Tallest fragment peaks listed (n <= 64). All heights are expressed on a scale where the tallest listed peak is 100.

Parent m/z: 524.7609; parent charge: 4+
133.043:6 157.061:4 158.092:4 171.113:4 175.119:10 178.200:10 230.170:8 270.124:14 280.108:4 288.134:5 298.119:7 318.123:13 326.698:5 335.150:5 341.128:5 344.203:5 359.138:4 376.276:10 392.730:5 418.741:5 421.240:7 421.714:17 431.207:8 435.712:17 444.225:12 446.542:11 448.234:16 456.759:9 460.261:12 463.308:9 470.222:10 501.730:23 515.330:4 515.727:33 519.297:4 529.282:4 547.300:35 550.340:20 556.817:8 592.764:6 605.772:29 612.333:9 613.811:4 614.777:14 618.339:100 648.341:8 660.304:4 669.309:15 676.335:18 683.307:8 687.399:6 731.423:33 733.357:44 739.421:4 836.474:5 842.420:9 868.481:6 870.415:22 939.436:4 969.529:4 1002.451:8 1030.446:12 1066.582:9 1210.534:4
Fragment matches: y1 +R (175.119); y2 +C(cam) (335.150); y3 +L (448.234); y5 +AV (618.339); y6 +I (731.423); y7 +H (868.481); y8 +T (969.529); y9 +P (1066.582); y10^2 +C(cam) (613.811); b2 +(tmt)-TE (460.261); b4 +SE (676.335); b5 +G (733.357); b6 +H (870.415); b6^2 (435.712); b7 +C(cam) (1030.446); b7^2 (515.727); b9^2 +PT (614.777); b10^2 +H (683.307); y1-NH3 (158.092); y2-NH3 (318.123); y3-NH3 (431.207); b3-H2O (529.282); b9-H2O (1210.534); b9-H2O^2 (605.772); a3 (519.297); a4 (648.341); a6 (842.420); a7 (1002.451); internal-AV (171.113); internal-C(cam)PT-H2O (341.128); internal-C(cam)PT (359.138); internal-AVLC(cam) (444.225); imm(C(cam)) (133.043); tag ion (230.170)
Sequences that fit:
- (tmt)-TESEGHC(cam)PTHIAVLC(cam)R [0.99]
Mods: a TMT 6/10/11-plex tag on the N-terminus, carbamidomethylation on C7 and carbamidomethylation on C15
Formula: C84[13C]4H143N26[15N]O28S2
Calculated monoisotopic mass: 2095.0142 Da
Observed mass: 2095.014 Da

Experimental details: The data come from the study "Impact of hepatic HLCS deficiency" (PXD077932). The sample was obtained from Mus musculus. Conditions of this sample: run type: fraction series; material: liver; genotype: Hlcs floxed; time: 24 h fasted; tmt mix: eGFP-injected control and iCre-injected Hlcs liver knockout; fraction: 18. The peptides come from proteins digested with trypsin. Fragment spectra were generated by HCD and measured on Orbitrap Fusion Lumos.